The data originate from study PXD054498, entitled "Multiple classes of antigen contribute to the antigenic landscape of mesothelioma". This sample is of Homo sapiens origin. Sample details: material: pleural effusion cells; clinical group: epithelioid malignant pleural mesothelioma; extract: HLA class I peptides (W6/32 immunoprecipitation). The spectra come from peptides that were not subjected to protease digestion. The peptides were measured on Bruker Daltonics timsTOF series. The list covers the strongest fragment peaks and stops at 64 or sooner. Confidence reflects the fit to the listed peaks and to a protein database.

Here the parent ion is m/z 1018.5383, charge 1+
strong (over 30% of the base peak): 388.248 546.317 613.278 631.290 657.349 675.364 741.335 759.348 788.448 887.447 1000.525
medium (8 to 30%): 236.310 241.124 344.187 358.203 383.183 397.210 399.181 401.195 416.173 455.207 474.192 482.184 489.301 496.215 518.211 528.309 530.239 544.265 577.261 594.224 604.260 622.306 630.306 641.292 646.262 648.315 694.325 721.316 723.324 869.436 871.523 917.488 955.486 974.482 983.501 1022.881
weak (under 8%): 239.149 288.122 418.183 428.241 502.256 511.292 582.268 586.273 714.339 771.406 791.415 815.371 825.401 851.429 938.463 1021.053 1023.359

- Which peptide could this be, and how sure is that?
  TEIEGTQKL
P(correct): 99%
Runners-up: none

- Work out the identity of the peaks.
  288.122 is int EGT, 358.203 is int TQK, 401.195 is int IEGT, 416.173 is int EGTQ, 455.207 is b4-H2O, 489.301 is y4, 502.256 is a5, 528.309 is y5-H2O, 530.239 is b5, 546.317 is y5, 613.278 is b6-H2O, 631.290 is b6, 657.349 is y6-H2O, 675.364 is y6, 741.335 is b7-H2O, 759.348 is b7, 788.448 is y7, 869.436 is b8-H2O, 887.447 is b8, 917.488 is y8, 1000.525 is prec-H2O